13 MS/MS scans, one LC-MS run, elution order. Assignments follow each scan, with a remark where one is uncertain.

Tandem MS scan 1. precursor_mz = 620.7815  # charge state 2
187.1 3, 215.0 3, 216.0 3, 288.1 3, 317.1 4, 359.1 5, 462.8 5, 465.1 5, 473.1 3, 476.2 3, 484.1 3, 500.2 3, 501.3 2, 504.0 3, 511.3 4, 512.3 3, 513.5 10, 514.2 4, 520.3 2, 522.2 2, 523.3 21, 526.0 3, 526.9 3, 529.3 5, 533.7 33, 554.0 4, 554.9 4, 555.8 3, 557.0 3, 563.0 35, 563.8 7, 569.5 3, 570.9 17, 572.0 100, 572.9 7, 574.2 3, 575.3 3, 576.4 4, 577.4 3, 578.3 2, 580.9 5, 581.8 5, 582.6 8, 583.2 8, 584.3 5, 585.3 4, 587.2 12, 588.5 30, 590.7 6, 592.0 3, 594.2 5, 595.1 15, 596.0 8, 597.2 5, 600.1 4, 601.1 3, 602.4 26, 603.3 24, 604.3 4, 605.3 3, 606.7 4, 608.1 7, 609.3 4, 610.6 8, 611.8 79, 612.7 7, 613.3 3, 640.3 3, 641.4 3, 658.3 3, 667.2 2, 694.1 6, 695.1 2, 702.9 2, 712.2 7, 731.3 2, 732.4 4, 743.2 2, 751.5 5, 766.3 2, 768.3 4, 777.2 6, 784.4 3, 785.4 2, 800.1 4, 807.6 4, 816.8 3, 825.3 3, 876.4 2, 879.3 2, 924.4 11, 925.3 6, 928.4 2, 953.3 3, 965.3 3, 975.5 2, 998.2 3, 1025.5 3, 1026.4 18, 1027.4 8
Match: TISNLEGS[+79.9663]PSR
Match probability: 40%
Lower-ranked matches: SQTPS[+79.9663]PSTLSR [10%]; other [50%]
Fragment annotation (first sequence): 187.1 [a(2)], 215.0 [b(2)], 359.1 [y(3)], 511.3 [b(5)-H2O], 513.5 [y(9)++], 529.3 [b(5)], 572.0 [precursor-H3PO4++], 583.2 [y(5)], 611.8 [precursor-H2O++], 640.3 [b(6)-H2O], 641.4 [b(6)-NH3], 658.3 [b(6)], 712.2 [y(6)], 784.4 [b(8)-H3PO4], 825.3 [y(7)], 928.4 [y(9)-H3PO4], 1026.4 [y(9)], 1027.4 [y(9) isotope]

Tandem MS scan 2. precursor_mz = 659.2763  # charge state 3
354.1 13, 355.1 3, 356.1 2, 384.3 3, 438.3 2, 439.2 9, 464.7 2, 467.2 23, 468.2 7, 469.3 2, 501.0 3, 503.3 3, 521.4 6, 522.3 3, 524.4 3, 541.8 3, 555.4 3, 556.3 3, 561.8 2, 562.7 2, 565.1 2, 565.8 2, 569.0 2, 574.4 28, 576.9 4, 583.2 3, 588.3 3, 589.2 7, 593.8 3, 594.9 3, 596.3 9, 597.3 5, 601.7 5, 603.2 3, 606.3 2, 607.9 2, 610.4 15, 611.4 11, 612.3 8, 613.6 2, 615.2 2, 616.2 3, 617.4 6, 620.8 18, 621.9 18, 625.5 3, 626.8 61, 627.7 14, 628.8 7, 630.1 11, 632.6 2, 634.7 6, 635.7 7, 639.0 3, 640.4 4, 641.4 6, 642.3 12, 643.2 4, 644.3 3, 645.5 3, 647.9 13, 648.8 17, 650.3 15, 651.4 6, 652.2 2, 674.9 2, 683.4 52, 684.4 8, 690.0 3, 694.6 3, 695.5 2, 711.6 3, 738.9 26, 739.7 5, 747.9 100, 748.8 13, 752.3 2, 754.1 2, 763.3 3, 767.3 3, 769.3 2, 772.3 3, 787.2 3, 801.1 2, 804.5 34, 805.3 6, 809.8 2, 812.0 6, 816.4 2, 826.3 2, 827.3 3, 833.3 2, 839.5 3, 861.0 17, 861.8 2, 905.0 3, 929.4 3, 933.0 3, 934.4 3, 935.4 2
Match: no reliable match

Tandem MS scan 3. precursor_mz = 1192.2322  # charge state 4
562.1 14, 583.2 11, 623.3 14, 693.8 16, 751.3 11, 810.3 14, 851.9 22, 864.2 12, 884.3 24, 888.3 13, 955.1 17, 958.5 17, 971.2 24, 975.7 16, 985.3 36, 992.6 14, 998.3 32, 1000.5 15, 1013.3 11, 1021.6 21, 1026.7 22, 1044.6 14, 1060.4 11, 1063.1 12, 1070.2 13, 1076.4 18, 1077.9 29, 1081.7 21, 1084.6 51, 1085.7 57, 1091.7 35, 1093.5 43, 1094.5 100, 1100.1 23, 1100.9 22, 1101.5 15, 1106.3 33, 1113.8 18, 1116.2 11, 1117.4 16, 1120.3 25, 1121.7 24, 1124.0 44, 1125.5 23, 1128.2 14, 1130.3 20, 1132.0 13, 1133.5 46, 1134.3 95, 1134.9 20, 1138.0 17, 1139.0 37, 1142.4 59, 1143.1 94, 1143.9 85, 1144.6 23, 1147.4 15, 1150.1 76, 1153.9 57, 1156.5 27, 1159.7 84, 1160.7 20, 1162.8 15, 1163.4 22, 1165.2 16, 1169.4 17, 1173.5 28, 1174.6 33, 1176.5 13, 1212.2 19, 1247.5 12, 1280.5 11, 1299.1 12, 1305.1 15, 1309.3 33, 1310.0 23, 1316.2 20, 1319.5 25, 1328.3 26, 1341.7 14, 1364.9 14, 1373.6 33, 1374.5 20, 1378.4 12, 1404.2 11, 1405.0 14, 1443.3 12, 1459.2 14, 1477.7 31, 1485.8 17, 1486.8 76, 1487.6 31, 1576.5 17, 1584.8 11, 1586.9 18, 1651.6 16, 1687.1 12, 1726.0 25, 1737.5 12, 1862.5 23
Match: unknown

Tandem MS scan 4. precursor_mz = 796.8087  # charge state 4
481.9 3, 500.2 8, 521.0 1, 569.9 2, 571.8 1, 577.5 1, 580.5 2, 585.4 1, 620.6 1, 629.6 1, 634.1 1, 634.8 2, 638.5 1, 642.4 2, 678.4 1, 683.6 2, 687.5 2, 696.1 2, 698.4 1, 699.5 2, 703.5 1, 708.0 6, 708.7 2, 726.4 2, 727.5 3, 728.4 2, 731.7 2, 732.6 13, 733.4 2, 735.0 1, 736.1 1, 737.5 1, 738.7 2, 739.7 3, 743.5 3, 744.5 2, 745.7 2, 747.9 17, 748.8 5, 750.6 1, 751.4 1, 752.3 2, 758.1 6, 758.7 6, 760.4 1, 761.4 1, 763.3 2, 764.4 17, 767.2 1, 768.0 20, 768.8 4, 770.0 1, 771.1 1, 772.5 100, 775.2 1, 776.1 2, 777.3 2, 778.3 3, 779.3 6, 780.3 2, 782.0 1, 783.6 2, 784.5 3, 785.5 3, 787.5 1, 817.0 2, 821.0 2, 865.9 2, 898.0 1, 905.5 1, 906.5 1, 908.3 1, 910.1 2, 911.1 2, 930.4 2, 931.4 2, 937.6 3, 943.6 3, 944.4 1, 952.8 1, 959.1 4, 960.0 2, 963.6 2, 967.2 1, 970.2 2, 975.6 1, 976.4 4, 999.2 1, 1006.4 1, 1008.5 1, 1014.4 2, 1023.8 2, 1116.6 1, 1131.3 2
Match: unknown

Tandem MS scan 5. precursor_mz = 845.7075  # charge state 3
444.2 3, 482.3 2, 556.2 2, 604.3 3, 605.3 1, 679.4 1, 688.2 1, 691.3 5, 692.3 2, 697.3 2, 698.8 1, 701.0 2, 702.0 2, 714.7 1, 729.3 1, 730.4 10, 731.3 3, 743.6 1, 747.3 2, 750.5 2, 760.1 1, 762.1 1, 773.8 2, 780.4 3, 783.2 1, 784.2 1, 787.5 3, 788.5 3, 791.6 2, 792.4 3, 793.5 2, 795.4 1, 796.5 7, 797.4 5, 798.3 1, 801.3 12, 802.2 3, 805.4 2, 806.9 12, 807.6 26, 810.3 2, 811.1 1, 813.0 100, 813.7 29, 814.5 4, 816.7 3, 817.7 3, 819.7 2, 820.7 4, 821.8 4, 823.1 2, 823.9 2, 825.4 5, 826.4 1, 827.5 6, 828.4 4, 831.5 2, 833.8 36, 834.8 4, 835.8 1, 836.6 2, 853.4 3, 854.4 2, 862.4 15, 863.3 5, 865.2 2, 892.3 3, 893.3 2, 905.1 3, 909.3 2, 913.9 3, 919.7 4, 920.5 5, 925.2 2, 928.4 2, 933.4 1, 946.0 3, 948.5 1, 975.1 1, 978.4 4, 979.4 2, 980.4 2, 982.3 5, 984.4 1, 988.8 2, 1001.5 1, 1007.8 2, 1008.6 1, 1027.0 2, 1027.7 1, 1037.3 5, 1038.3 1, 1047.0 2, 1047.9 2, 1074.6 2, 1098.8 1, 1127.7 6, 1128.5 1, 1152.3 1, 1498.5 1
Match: not identified

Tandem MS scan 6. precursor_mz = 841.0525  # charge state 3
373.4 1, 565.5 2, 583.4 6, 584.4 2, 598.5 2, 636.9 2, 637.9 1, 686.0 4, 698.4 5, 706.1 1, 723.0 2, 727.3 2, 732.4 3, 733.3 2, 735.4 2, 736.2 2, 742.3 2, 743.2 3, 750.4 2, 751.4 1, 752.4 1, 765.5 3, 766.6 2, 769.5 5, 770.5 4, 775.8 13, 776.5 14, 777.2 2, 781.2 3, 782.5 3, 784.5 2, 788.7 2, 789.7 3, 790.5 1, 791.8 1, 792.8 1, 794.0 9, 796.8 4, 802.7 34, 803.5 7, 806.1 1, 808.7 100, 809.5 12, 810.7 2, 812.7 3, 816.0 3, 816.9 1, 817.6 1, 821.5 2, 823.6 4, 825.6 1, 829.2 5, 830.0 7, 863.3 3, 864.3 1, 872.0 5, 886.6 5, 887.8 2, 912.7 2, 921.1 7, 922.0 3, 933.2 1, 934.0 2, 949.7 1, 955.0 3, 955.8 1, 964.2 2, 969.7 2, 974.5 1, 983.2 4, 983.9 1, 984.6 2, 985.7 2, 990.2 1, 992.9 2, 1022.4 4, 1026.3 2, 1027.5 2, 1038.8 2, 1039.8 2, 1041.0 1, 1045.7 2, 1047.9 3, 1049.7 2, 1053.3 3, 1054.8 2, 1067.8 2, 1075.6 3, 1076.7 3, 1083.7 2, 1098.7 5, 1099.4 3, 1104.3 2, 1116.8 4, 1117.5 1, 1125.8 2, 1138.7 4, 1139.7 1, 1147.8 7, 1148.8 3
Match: no reliable match

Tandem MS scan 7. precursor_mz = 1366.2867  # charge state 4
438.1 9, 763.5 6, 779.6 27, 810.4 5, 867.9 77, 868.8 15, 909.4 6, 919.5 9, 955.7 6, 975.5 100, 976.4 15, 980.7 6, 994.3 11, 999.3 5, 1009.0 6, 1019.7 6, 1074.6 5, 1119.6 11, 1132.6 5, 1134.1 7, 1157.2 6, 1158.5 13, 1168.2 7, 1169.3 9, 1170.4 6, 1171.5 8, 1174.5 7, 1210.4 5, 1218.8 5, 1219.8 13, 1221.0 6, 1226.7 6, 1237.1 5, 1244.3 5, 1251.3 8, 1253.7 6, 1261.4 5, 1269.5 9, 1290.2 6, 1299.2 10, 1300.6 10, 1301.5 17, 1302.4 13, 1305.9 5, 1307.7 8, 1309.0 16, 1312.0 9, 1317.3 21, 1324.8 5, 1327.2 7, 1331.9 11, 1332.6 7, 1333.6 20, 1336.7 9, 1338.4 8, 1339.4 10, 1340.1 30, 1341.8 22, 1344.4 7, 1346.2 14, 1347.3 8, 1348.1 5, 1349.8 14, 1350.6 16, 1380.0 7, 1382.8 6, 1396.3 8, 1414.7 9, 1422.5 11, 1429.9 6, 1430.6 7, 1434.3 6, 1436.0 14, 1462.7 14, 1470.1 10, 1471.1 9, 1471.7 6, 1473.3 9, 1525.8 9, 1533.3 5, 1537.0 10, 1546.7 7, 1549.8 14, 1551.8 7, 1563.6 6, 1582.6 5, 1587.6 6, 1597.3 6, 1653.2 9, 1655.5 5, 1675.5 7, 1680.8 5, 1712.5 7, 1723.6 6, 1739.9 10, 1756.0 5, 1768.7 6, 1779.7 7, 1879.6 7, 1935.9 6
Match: no peptide assigned

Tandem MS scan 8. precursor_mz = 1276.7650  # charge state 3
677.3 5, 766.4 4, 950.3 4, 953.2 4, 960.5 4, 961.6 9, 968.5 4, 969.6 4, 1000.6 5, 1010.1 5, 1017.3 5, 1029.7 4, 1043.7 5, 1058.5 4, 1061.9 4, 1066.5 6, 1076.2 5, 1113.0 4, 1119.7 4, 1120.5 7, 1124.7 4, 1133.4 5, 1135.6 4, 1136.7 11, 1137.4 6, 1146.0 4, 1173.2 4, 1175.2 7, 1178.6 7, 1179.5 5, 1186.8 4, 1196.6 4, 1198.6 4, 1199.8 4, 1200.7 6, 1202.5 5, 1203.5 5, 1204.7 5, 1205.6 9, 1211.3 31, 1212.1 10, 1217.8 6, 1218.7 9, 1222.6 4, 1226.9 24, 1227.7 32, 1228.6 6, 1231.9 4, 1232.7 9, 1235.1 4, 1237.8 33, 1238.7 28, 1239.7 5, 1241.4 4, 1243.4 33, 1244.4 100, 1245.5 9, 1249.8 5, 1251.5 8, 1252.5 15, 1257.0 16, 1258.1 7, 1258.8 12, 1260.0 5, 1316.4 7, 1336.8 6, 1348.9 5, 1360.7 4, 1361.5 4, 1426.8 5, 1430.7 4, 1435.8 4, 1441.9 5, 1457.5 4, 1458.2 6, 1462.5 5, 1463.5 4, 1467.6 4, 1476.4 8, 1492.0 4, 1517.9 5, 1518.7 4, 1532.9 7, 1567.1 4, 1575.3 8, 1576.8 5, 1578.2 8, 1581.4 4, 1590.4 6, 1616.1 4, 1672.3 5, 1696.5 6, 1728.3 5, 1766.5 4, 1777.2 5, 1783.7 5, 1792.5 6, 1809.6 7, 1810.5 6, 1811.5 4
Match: no confident match

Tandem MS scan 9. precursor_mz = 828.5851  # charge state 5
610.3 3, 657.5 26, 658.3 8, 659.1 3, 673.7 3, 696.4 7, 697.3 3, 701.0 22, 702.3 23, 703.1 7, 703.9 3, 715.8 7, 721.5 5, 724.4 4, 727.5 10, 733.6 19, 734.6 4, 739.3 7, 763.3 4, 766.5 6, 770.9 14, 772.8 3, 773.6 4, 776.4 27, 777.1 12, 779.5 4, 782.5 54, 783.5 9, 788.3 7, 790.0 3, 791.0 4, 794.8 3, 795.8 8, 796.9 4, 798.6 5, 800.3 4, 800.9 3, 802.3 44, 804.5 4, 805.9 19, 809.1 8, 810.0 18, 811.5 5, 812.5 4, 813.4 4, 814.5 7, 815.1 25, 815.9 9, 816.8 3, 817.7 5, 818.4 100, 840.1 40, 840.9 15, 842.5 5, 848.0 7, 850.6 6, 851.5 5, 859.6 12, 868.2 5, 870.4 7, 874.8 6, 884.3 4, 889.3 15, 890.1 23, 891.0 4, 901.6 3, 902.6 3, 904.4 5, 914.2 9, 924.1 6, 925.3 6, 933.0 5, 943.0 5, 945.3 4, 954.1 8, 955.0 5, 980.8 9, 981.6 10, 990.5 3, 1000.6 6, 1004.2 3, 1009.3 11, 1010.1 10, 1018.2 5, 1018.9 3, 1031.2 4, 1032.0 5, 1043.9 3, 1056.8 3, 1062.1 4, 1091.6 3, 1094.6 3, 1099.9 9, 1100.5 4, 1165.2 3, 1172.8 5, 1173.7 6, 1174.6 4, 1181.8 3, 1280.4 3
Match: QSPDHPTLGASVLHIT[+79.9663]ENGPTEVDYSPSDIQDSSLSHK
Match probability: 25%
Lower-ranked matches: QSPDHPTLGAS[+79.9663]VLHITENGPTEVDYSPSDIQDSSLSHK [20%]; QS[+79.9663]PDHPTLGASVLHITENGPTEVDYSPSDIQDSSLSHK [20%]; QSPDHPTLGASVLHITENGPT[+79.9663]EVDYSPSDIQDSSLSHK [15%]; other [20%]
Fragment annotation (first sequence): 657.5 [y(12)++], 701.0 [y(13)++], 763.3 [b(7)], 782.5 [y(14)++], 802.3 [y(22)+++], 809.1 [precursor-H3PO4^5], 840.1 [y(15)++], 889.3 [y(16)++], 1091.6 [b(11)]

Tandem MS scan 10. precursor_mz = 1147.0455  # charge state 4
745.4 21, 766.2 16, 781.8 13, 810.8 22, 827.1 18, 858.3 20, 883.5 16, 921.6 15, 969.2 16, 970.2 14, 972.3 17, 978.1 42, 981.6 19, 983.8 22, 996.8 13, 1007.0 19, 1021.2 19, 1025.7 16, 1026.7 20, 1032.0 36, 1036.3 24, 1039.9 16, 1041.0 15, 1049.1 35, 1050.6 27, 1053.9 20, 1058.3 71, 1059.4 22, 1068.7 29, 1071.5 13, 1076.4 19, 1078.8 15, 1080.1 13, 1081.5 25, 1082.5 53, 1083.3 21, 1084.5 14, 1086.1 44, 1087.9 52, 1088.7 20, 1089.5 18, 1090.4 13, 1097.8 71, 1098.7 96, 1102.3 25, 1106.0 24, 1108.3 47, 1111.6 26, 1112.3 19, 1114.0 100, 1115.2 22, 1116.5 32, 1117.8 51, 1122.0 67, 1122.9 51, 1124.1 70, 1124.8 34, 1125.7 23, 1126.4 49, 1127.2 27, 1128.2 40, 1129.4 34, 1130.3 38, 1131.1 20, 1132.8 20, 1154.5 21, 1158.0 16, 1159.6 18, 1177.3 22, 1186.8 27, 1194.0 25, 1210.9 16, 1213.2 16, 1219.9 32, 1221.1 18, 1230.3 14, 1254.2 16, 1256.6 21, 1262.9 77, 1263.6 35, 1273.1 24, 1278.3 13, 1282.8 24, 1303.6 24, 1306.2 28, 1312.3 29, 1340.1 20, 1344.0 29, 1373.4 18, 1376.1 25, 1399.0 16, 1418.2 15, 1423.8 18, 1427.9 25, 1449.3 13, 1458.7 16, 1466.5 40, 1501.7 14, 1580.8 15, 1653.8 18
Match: unidentified

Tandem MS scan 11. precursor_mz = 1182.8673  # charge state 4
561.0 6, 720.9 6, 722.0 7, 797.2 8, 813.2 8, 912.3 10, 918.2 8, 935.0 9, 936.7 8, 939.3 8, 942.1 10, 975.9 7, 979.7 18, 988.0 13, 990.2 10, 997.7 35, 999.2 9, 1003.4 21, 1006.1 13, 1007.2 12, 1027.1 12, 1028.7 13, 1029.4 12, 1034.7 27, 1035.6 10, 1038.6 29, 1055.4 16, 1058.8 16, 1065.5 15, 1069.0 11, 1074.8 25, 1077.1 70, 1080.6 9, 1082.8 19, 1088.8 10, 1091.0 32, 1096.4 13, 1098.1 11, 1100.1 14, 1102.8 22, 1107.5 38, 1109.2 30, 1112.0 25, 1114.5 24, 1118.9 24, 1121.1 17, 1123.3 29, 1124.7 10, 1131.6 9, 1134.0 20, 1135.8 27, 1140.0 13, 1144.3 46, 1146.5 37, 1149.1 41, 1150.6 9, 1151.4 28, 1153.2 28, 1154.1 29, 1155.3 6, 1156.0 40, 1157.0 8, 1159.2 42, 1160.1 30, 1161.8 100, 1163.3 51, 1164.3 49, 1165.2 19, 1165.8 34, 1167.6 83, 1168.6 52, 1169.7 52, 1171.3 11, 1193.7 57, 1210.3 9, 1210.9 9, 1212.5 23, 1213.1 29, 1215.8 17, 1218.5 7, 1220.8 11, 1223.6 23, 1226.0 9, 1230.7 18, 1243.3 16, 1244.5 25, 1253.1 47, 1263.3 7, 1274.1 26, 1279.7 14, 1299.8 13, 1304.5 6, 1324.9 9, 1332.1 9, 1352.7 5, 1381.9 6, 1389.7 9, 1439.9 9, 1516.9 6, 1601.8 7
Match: no confident match

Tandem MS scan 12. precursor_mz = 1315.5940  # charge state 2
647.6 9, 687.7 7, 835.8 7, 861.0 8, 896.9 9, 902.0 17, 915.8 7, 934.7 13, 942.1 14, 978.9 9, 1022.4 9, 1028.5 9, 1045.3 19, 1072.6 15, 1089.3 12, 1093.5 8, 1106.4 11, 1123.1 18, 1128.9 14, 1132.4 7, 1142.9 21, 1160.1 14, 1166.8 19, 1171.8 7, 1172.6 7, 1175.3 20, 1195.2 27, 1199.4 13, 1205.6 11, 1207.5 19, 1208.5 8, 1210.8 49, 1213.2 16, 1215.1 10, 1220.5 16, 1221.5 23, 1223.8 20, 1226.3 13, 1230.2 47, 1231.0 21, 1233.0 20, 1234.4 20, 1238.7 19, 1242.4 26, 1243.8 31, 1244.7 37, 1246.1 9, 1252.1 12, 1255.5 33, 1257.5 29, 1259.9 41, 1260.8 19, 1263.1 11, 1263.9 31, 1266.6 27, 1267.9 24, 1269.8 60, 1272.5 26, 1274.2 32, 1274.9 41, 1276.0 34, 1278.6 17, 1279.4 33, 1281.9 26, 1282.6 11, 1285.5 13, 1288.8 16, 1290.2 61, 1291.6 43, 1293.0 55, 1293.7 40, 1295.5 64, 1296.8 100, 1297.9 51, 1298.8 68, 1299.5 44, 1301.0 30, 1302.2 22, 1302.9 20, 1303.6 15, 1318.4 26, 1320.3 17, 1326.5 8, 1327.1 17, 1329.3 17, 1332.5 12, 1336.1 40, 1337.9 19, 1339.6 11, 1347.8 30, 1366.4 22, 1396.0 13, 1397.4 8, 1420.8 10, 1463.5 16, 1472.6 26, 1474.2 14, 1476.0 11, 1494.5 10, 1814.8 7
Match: none found

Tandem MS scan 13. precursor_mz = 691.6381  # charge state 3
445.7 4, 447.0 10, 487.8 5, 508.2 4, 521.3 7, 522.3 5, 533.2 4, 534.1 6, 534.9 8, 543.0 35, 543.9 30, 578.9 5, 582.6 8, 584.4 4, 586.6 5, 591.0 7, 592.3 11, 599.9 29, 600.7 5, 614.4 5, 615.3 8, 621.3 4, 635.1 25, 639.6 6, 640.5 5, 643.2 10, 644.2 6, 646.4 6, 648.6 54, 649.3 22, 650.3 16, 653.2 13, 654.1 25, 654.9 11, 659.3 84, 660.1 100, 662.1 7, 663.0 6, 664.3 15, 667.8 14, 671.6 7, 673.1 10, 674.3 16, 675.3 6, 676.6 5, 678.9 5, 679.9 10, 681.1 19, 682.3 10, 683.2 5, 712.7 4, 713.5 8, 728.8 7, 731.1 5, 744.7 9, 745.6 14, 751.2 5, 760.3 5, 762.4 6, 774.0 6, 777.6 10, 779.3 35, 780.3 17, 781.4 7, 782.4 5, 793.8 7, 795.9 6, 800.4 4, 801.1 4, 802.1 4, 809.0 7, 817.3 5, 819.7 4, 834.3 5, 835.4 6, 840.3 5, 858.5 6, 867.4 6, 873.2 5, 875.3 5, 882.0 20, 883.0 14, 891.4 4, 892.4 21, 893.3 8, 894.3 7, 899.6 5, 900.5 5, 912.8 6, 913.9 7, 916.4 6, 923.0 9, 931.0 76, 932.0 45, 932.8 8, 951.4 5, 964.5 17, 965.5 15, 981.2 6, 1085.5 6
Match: no reliable match

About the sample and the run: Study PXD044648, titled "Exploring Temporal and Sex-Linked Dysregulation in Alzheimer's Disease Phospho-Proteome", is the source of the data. Sample organism: Mus musculus. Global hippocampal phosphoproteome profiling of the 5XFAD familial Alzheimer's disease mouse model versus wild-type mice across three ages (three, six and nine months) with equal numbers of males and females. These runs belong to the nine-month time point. Hippocampus lysed in 2% SDS with protease/phosphatase inhibitors, FASP digestion with LysC/trypsin, C18 desalting, TiO2 phosphopeptide enrichment; 300 ng injected, randomized; NanoAcquity UPLC with Orbitrap Elite LC-MS/MS. Sample conditions: material: hippocampus; time: 9 months of age; extract: TiO2-enriched phosphopeptides. Digestion: trypsin. Mass spectrometer LTQ Orbitrap Elite, fragmentation CID. Fragments were measured at unit resolution, so match them within 0.5 m/z.